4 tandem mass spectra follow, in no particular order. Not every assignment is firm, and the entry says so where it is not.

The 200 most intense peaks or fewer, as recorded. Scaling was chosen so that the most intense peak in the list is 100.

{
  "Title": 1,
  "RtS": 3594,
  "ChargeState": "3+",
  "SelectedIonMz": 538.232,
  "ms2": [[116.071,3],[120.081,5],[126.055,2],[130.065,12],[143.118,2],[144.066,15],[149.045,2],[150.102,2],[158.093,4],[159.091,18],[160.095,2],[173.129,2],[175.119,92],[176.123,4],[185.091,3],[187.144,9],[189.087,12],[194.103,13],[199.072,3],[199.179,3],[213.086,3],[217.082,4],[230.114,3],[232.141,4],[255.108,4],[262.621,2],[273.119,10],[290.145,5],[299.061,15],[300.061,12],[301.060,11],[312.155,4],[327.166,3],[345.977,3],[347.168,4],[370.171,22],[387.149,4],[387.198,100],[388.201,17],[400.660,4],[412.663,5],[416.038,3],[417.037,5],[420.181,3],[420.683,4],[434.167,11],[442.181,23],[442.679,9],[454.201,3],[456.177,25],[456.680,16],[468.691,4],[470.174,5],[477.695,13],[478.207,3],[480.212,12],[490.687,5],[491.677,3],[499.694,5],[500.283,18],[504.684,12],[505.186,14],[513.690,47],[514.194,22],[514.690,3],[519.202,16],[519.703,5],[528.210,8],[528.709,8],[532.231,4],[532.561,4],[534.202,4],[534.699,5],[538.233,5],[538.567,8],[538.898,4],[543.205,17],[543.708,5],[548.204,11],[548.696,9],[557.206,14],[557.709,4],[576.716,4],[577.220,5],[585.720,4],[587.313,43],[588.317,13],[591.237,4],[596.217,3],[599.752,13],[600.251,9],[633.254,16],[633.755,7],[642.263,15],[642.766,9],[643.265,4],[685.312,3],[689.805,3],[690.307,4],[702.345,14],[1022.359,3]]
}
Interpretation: DTILDWEDSLPDR + a calcium ion in place of two protons (+37.947 Da) (site open)
How sure: 90%
Next best: none found
Assigned peaks:
387.198 → y3
175.119 → y1
587.313 → y5
370.171 → y3-NH3
159.091 → W immonium
500.283 → y4
388.201 → y3 13C
519.202 → y8-H2O++
633.254 → y10-H2O++
642.263 → y10++
702.345 → y6
588.317 → y5 13C
194.103 → y3++
189.087 → a2
273.119 → y2-NH3
642.766 → y10++ 13C
538.567 → precursor+++ 13C
528.210 → y8++
528.709 → y8++ 13C
633.755 → y10-H2O++ 13C
538.233 → precursor+++
290.145 → y2
577.220 → y9-H2O++ 13C
519.703 → y8-H2O++ 13C
532.231 → precursor-H2O+++
217.082 → b2
176.123 → y1 13C
576.716 → y9-H2O++
538.898 → precursor+++ 13C2
585.720 → y9++
158.093 → y1-NH3
643.265 → y10++ 13C2
690.307 → y11-H2O++ 13C
312.155 → b3-H2O
532.561 → precursor-H2O+++ 13C
689.805 → y11-H2O++
685.312 → y6-NH3
185.091 → int(PD-CO)
213.086 → int(PD)
199.072 → b2-H2O
160.095 → W immonium 13C

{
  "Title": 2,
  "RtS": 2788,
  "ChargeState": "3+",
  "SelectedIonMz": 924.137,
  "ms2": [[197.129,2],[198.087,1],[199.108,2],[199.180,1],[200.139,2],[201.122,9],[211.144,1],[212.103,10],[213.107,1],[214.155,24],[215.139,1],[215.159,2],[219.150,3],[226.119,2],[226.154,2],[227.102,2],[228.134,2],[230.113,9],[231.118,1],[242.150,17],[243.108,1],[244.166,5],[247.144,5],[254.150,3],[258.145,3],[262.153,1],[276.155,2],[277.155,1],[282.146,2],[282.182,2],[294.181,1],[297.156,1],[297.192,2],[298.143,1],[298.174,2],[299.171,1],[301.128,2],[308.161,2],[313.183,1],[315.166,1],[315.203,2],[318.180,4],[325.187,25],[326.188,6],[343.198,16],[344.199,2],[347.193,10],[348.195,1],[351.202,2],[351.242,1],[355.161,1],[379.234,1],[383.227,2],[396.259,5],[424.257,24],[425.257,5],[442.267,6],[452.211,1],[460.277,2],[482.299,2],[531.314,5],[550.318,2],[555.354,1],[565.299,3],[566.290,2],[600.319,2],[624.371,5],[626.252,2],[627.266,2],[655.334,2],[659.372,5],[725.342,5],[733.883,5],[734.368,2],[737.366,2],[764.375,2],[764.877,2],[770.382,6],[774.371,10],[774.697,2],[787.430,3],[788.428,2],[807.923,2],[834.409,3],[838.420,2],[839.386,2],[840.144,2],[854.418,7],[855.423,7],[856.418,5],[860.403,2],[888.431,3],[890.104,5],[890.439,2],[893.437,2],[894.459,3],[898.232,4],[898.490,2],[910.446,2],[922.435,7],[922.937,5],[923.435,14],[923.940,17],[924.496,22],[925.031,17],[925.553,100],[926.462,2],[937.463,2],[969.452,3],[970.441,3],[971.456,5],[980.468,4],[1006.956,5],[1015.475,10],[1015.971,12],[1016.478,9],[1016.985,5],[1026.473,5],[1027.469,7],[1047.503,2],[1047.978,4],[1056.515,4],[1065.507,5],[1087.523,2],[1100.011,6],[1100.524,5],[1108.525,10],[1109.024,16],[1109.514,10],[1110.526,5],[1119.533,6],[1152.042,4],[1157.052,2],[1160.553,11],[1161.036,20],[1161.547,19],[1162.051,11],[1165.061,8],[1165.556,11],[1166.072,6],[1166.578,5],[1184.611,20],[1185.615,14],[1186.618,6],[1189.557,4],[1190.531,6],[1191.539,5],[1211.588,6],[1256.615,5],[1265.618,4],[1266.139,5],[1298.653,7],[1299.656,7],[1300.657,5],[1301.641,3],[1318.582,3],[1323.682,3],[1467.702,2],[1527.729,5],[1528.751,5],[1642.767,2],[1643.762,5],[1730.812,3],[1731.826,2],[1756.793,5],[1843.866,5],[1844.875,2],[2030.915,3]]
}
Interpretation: (+57.02)-LATVISVWNSDTQNPYHQQALAEK
How sure: 65%
Next best: none found
Assigned peaks:
325.187 → b3-H2O
214.155 → a2
424.257 → b4-H2O
1184.611 → y10
242.150 → b2
343.198 → b3
1109.024 → y19++ 13C
1185.615 → y10 13C
1015.971 → y17++ 13C
1165.556 → y20++ 13C
212.103 → int(NP)
1015.475 → y17++
347.193 → y3
1108.525 → y19++
230.113 → int(TQ)
1016.478 → y17++ 13C2
201.122 → int(TV)
1165.061 → y20++
1298.653 → y11
1299.656 → y11 13C
922.435 → y16++
326.188 → b3-H2O 13C
1100.011 → y19-NH3++
442.267 → b4
1186.618 → y10 13C2
624.371 → b6-H2O
425.257 → b4-H2O 13C
531.314 → y5
1843.866 → y16
922.937 → y16++ 13C
1256.615 → y22-NH3++
1006.956 → y17-NH3++
1016.985 → y17++ 13C3
659.372 → y6
1527.729 → y13
1300.657 → y11 13C2
1056.515 → b18++
258.145 → y2-H2O
787.430 → y7
460.277 → y4
1642.767 → y14
1844.875 → y16 13C
1047.503 → b18-H2O++
764.375 → y13++
301.128 → int(WN)
788.428 → y7 13C
344.199 → b3 13C
276.155 → y2
764.877 → y13++ 13C
315.203 → a3
215.159 → a2 13C
555.354 → b5
231.118 → int(TQ) 13C
243.108 → int(QN)
348.195 → y3 13C
213.107 → int(NP) 13C

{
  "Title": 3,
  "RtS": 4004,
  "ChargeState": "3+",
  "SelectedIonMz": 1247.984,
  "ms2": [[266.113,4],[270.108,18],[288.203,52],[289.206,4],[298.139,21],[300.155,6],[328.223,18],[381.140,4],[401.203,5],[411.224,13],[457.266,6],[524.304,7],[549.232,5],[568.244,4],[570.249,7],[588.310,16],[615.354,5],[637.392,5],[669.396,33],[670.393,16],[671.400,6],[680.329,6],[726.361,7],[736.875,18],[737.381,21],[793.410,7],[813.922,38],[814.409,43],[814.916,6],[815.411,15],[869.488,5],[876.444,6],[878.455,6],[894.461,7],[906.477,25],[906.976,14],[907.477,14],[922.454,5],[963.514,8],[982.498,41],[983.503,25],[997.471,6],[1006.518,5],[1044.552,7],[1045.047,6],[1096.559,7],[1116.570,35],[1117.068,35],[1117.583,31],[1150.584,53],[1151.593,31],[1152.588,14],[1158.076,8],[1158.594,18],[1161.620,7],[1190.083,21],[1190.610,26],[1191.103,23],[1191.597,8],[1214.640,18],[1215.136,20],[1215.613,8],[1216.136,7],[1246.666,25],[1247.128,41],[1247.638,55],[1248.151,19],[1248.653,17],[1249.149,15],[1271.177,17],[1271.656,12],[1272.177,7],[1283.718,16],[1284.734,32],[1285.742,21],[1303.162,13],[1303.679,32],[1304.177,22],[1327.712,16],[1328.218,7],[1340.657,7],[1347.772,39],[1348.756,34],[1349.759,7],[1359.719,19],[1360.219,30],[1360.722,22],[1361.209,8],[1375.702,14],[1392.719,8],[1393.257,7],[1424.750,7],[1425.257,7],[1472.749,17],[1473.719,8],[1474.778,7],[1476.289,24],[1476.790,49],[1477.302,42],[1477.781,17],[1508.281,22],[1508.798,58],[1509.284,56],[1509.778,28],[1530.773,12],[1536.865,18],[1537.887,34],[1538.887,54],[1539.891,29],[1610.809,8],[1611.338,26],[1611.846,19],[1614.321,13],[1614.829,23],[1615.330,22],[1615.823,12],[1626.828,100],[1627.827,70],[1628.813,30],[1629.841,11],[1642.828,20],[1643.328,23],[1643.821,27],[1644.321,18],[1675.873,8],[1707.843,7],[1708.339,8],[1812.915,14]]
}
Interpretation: TLLEGPDPAELLLM(+15.99)GSYLGKPGPPQPAPAPEGQDLR picked at isotope +1
How sure: 99%
Next best: none found
Calculated monoisotopic mass: 3739.9131 Da
Residues whose order the peaks leave open: T1-L3, P6-D7, P8-A9, G15-S16, Y17-L18, G19-K20, P21-G22, P24-Q25, P26-A27, P28-A29, P30-E31, G32-D34, L35-R36
Assigned peaks:
1626.828 → y16
1627.827 → y16 13C
1247.638 → precursor+++
1150.584 → y11
288.203 → y2
1476.790 → y29-CH4SO++ 13C
814.409 → y7
1477.302 → y29-CH4SO++ 13C2
982.498 → y9
813.922 → y16++
1116.570 → y22++
1117.068 → y22++ 13C
1151.593 → y11 13C
1360.219 → y26++ 13C
1643.821 → y32++ 13C2
983.503 → y9 13C
906.477 → y18++
1476.289 → y29-CH4SO++
1643.328 → y32++ 13C
1614.829 → y31++ 13C
1615.330 → y31++ 13C2
1508.281 → y29++
1360.722 → y26++ 13C2
1190.083 → y23++
298.139 → int(PAE)
737.381 → y14++ 13C
1642.828 → y32++
1359.719 → y26++
736.875 → y14++
328.223 → b3
270.108 → int(GPD)
1644.321 → y32++ 13C3
1271.177 → y25-CH4SO++
1472.749 → y14
588.310 → y5
1327.712 → y26-CH4SO++
815.411 → y7 13C
1152.588 → y11 13C2
907.477 → y18++ 13C2
1375.702 → y13
906.976 → y18++ 13C
411.224 → int(PAEL)
1614.321 → y31++
1303.162 → y25++
1615.823 → y31++ 13C3
726.361 → b7
1328.218 → y26-CH4SO++ 13C
894.461 → b9
1044.552 → y20++
524.304 → int(PAELL)
300.155 → int(LEG)
1045.047 → y20++ 13C
876.444 → b9-H2O
457.266 → b4
637.392 → int(PAELLL)
289.206 → y2 13C

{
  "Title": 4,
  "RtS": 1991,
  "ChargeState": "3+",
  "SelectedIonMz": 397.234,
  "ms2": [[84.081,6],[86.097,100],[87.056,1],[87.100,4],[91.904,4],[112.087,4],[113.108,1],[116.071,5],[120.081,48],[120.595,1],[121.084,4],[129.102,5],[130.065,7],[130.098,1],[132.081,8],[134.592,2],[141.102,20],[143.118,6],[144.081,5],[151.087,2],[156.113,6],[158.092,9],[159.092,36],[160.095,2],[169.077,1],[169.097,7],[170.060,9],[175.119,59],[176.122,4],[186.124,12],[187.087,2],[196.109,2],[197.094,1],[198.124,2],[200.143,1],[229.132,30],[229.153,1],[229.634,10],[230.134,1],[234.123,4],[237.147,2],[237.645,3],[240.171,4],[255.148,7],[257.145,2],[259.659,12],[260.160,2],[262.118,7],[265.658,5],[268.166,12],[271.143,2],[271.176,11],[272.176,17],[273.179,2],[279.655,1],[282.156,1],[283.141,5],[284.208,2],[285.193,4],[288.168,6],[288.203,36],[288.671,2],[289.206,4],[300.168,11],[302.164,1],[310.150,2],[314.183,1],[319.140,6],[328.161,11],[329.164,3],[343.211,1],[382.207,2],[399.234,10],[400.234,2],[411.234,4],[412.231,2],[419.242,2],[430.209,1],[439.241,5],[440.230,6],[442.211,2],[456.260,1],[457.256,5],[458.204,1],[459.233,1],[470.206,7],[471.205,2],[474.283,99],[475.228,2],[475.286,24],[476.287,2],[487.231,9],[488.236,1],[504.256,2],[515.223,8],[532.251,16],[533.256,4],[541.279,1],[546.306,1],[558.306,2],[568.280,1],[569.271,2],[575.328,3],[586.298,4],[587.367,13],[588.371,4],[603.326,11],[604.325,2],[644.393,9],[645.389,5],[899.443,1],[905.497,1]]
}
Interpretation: (+57.02)-VKNFGIWLR
How sure: 55%
Next best: VK(+57.02)NFGIWLR - 15%
The fragments leave the site open.
Assigned peaks, taking the likeliest candidate:
86.097 → L/I immonium
474.283 → y3
175.119 → y1
120.081 → F immonium
159.092 → W immonium
288.203 → y2
229.132 → y3-NH3++
475.286 → y3 13C
587.367 → y4
268.166 → b2-NH3
271.176 → y2-NH3
603.326 → b5
399.234 → b3
229.634 → y3-NH3++ 13C
158.092 → y1-NH3
644.393 → y5
262.118 → int(NF)
319.140 → int(NFG)
84.081 → K-NH3 immonium
457.256 → y3-NH3
129.102 → a1
586.298 → b5-NH3
121.084 → F immonium 13C
285.193 → b2
289.206 → y2 13C
234.123 → int(NF-CO)
87.100 → L/I immonium 13C
588.371 → y4 13C
176.122 → y1 13C
112.087 → R-NH3 immonium
237.645 → y3++
575.328 → a5
160.095 → W immonium 13C
382.207 → b3-NH3
476.287 → y3 13C2
604.325 → b5 13C
400.234 → b3 13C
87.056 → N immonium
905.497 → y7
314.183 → y5-NH3++
546.306 → b4
230.134 → y3-NH3++ 13C2
302.164 → b5++

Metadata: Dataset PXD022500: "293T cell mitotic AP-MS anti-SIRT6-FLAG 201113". The analysed material came from Homo sapiens. Experimental condition: strain: HEK293T; material: cells; treatment: paclitaxel (mitotic arrest); time: mitosis; medium: DMEM with 10% fetal bovine serum; extract: anti-FLAG immunoprecipitation, in-gel digest. Digestion enzyme: trypsin. Instrument: Q Exactive HF (fragmentation by HCD).